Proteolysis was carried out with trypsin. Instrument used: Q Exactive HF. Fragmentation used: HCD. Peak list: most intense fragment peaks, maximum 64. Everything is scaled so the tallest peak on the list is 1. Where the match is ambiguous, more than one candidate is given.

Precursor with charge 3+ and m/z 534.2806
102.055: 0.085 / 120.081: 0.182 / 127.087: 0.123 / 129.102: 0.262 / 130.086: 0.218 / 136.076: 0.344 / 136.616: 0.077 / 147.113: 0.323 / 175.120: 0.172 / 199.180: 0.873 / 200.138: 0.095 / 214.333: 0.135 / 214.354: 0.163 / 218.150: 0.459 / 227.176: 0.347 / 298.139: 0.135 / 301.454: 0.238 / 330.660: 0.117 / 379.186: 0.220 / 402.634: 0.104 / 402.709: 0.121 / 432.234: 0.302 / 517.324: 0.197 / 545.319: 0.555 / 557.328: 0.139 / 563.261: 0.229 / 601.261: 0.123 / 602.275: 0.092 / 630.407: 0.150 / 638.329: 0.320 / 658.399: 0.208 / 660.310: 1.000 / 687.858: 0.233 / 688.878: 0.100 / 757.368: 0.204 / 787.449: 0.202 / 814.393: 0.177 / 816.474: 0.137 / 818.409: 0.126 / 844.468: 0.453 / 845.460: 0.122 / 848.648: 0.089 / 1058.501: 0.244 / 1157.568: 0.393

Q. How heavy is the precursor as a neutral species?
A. 1599.820 Da, which is the difference m/z − 1.00728 multiplied by 3.

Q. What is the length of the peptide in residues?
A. Length: 14 residues.

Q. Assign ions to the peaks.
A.
y1	175.120
y5	563.261
y6	660.310
y6 2+	330.660
y7	757.368
y7 2+	379.186
y8	814.393
b3	432.234
b4	545.319
b5	658.399
b6	787.449
b7	844.468
a4	517.324
a5	630.407
a7	816.474
int PEA	298.139
E immonium	102.055
F immonium	120.081

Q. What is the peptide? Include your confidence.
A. RFQLLEGPPEAMGR 0.99

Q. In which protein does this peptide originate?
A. Rab GDP dissociation inhibitor (GDI1, A0A287BJD1), residues 118 to 131 (not unique: other genes encoding it, 1).